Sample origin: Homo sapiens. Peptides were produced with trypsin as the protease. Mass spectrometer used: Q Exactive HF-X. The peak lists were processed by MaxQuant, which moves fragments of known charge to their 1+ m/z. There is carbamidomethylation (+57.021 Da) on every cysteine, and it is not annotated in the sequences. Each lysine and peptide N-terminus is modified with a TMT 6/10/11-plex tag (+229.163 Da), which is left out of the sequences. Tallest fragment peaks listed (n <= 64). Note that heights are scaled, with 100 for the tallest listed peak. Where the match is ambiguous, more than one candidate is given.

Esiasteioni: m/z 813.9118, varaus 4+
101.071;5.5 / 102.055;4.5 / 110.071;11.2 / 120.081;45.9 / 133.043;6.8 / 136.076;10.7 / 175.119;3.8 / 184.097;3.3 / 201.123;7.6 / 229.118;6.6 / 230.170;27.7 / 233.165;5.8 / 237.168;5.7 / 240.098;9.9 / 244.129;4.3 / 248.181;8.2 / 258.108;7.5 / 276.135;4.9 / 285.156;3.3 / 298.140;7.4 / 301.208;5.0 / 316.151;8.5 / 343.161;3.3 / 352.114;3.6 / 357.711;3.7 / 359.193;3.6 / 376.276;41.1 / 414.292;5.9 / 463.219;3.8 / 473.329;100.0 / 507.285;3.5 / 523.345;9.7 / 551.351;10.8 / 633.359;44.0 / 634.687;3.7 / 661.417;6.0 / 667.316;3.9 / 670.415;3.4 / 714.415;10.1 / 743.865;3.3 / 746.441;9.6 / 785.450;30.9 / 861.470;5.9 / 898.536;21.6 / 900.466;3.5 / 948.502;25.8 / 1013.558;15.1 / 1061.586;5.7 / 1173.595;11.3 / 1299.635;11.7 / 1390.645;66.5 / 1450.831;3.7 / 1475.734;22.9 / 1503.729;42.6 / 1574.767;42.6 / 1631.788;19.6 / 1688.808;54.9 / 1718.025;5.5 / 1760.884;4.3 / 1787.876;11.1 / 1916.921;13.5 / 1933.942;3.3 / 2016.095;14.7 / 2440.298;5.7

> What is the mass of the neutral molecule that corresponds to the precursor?
3251.618 Da, which is the difference m/z − 1.00728 multiplied by 4.

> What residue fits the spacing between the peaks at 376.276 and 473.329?
Measured gap 97.053 versus residue mass 97.053: a match to proline (P).

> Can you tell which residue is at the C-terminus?
Lysine [K].

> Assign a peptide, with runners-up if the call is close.
AIHYALN[+0.9840]CCGLAGGVEQFISDICPK
Conf.: 99%

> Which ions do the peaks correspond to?
101.071 Q immonium, 102.055 E immonium, 110.071 H immonium, 120.081 F immonium, 133.043 C(cam) immonium, 136.076 Y immonium, 201.123 internal IS, 229.118 internal LN[+0.9840], 230.170 tag ion, 237.168 y_2²⁺, 240.098 internal EQ-H2O, 258.108 internal EQ, 276.135 internal QF, 285.156 internal AGGV, 298.140 internal ISD-H2O, 301.208 b_1, 316.151 internal ISD, 343.161 internal GGVE, 357.711 b_4²⁺, 376.276 y_1, 414.292 b_2, 463.219 internal YALN[+0.9840], 473.329 y_2, 507.285 b_7²⁺, 551.351 b_3, 633.359 y_3, 667.316 b_9²⁺, 714.415 b_4, 746.441 y_4, 785.450 b_5, 861.470 y_5, 898.536 b_6, 948.502 y_6, 1013.558 b_7, 1061.586 y_7, 1173.595 b_8, 1390.645 b_10, 1475.734 a_11, 1503.729 b_11, 1574.767 b_12, 1631.788 b_13, 1688.808 b_14, 1787.876 b_15, 1916.921 b_16

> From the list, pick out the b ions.
b1, b2, b3, b4, b5, b6, b7, b8, b9, b10, b11, b12, b13, b14, b15 and b16.

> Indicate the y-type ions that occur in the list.
y1, y2, y3, y4, y5, y6 and y7.

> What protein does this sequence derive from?
CD9 antigen (CD9, P21926), residues 145 to 169.